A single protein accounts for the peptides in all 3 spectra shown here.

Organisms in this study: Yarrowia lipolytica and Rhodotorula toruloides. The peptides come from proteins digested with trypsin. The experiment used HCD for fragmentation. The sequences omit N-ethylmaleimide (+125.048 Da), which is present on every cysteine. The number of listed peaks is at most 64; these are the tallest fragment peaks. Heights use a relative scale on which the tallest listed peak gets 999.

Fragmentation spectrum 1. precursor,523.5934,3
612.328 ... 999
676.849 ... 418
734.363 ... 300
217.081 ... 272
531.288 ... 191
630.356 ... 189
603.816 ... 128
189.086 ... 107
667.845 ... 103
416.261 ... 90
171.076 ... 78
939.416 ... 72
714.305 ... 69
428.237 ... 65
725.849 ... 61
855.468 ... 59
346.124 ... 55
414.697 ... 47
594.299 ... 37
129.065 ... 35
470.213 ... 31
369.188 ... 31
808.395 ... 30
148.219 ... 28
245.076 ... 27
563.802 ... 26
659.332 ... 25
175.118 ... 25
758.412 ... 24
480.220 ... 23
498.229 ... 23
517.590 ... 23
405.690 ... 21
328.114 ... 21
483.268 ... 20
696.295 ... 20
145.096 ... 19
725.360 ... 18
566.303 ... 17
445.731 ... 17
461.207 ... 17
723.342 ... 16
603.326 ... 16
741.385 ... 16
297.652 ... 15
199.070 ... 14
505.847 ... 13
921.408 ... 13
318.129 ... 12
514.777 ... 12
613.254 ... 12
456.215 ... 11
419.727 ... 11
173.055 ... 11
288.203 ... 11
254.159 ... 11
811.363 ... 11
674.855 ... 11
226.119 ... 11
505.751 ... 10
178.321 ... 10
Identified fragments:
- y1, 175.12
- a2, 189.09
- b2-18, 199.07
- b2, 217.08
- int. PQ, 226.12
- int. DE, 245.08
- int. PR, 254.16
- y2, 288.20
- a3, 318.13
- b3-18, 328.11
- b3, 346.12
- int. PRD, 369.19
- y3, 416.26
- y7-17(2+), 419.73
- y7(2+), 428.24
- b8-18(2+), 461.21
- b8(2+), 470.21
- int. DEPR, 498.23
- parent-18(3+), 517.59
- y4, 531.29
- y9(2+), 563.80
- int. PRDPQ, 594.30
- y10-18(2+), 603.33
- y10-17(2+), 603.82
- y10(2+), 612.33
- y5, 630.36
- y11-18(2+), 667.85
- y11(2+), 676.85
- b6-18, 696.30
- b6, 714.31
- y12-18(2+), 725.36
- y12-17(2+), 725.85
- y12(2+), 734.36
- y6-17, 741.39
- y6, 758.41
- b7, 811.36
- y7, 855.47
- b8-18, 921.41
- b8, 939.42
Peptide call: TDEPRDPQVDQLR
Chance of being right: 0.99
Not ruled out: none

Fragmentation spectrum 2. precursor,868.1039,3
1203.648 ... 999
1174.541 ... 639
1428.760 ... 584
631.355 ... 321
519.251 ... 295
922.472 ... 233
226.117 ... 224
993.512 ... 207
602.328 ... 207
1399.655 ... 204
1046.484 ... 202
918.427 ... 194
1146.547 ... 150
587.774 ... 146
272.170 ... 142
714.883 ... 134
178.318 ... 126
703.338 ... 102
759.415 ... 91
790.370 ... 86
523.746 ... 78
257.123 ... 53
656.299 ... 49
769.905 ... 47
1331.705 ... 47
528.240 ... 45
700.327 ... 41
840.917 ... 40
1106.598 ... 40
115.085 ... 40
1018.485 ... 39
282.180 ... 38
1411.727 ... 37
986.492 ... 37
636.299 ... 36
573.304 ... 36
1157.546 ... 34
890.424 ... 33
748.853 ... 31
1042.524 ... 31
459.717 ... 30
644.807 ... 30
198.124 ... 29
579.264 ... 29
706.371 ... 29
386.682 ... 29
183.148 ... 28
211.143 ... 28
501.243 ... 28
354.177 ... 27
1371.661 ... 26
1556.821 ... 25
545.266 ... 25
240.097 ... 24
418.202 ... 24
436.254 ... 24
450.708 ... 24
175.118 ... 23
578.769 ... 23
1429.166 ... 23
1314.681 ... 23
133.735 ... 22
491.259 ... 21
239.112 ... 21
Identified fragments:
- y1, 175.12
- int. PL-28, 183.15
- int. QP-28, 198.12
- int. PL, 211.14
- int. QP, 226.12
- int. QQ, 257.12
- y2, 272.17
- int. PLA, 282.18
- int. QQP, 354.18
- b8-18(2+), 386.68
- b4, 418.20
- int. PQPL, 436.25
- b9-18(2+), 450.71
- b9(2+), 459.72
- a5, 491.26
- b5-18, 501.24
- b5, 519.25
- b10(2+), 523.75
- int. PSSQQ, 528.24
- int. PLAYQ, 573.30
- b11-18(2+), 578.77
- b11-17(2+), 579.26
- b11(2+), 587.77
- y10(2+), 602.33
- y5, 631.36
- b12(2+), 636.30
- int. PSSQQQ, 656.30
- b13(2+), 700.33
- b7, 703.34
- y12-17(2+), 706.37
- y12(2+), 714.88
- b14(2+), 748.85
- y6, 759.42
- b8, 790.37
- b16(2+), 840.92
- a9, 890.42
- b9, 918.43
- y7, 922.47
- y8, 993.51
- a10, 1018.49
- y18(2+), 1042.52
- b10, 1046.48
- y9, 1106.60
- a11, 1146.55
- b21-17(2+), 1157.55
- b11, 1174.54
- y10, 1203.65
- y11-17, 1314.68
- y11, 1331.71
- a13, 1371.66
- b13, 1399.66
- y12-17, 1411.73
- y12, 1428.76
- y13, 1556.82
Peptide call: RSSSTPSSQQQPQPLAYQPYVPR
Chance of being right: 0.99
Not ruled out: none

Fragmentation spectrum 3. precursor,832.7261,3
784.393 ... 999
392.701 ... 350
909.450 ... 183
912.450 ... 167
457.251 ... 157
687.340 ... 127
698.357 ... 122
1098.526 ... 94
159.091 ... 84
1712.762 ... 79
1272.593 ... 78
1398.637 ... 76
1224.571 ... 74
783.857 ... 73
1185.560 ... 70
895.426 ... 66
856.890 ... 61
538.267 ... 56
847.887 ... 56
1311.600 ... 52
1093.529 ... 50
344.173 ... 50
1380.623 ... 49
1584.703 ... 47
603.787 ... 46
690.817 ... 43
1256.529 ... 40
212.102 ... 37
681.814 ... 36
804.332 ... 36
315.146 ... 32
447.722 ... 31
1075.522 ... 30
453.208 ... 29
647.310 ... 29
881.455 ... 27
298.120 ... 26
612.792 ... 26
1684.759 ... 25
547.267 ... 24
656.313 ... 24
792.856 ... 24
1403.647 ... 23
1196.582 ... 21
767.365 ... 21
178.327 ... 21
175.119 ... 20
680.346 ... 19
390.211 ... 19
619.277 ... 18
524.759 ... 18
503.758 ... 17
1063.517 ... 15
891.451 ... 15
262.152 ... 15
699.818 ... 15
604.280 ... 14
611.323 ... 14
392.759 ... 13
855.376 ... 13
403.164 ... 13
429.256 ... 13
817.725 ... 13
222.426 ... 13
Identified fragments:
- imm(W), 159.09
- y1, 175.12
- int. PN, 212.10
- y2, 262.15
- int. WQ, 315.15
- y6(2+), 344.17
- y3, 390.21
- y7(2+), 392.70
- int. PSMS, 403.16
- a4, 429.26
- y8-18(2+), 447.72
- int. PGSPN, 453.21
- b4, 457.25
- b10(2+), 503.76
- b11-18(2+), 538.27
- b11(2+), 547.27
- b12-18(2+), 603.79
- b12-17(2+), 604.28
- b6, 611.32
- b12(2+), 612.79
- b13-18(2+), 647.31
- b13(2+), 656.31
- b7-18, 680.35
- y6, 687.34
- b14-18(2+), 690.82
- b7, 698.36
- b14(2+), 699.82
- y7-17, 767.37
- b15-18(2+), 783.86
- y7, 784.39
- b15(2+), 792.86
- b16-18(2+), 847.89
- b16(2+), 856.89
- a9, 881.46
- b9-18, 891.45
- y8-17, 895.43
- b9, 909.45
- y8, 912.45
- b11-18, 1075.52
- b11, 1093.53
- y9, 1098.53
- y10, 1185.56
- a12, 1196.58
- b12, 1224.57
- y11, 1272.59
- b13, 1311.60
- b14-18, 1380.62
- b14, 1398.64
- y12, 1403.65
- b15, 1584.70
- b16, 1712.76
Peptide call: RTAQPGSPNPSMSSWQPPAEQSR
Chance of being right: 0.99
Not ruled out: none

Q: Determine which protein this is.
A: CUE domain-containing protein (FGENESH: predicted gene_7.246, A0A0K3CHN6, Rhodotorula toruloides).

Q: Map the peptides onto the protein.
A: TDEPRDPQVDQLR (56-68), RSSSTPSSQQQPQPLAYQPYVPR (143-165), RTAQPGSPNPSMSSWQPPAEQSR (168-190).

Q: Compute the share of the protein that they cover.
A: 59/412 residues (14%).